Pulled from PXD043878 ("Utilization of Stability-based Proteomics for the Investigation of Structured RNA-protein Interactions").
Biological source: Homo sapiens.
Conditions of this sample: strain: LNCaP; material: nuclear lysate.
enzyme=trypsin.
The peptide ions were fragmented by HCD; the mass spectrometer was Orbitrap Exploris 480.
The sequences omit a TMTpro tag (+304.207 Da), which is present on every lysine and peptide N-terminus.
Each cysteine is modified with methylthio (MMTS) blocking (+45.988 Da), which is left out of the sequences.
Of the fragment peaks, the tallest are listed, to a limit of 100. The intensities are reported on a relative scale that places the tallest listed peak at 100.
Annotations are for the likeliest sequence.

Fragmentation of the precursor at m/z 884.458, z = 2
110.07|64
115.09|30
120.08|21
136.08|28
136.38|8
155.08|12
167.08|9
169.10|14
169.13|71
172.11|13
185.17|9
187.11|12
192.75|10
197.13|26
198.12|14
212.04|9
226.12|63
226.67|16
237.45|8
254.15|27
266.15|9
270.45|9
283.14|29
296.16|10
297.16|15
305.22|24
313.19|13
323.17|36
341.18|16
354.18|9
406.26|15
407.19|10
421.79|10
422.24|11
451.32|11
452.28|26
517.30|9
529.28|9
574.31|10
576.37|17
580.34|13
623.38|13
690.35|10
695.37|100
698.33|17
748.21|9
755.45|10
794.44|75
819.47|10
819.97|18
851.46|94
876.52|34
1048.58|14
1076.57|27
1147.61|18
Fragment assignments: b1 +F (452.28); b2 +Q (580.34); b3 +D (695.37); b4 +V (794.44); b5 +G (851.46); b7 +PQ (1076.57); b8 +A (1147.61); y4-H2O (407.19); a7 (1048.58); internal VGP (254.15); internal GPQ (283.14); internal PQA (297.16); internal PVGS (341.18); internal GPQA (354.18); Imm-F (120.08); Imm-Y (136.08); whole tag (305.22)
Call: FQDVGPQAPVGSVY (confidence 99%)
Theoretical neutral mass: 1766.9164 Da | Cleavages seen: 7 of 13 | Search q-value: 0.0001 | Taxon: Homo sapiens | Observed mass: 1766.901 Da | Order not shown by the fragments: P6-Q7, P9-Y14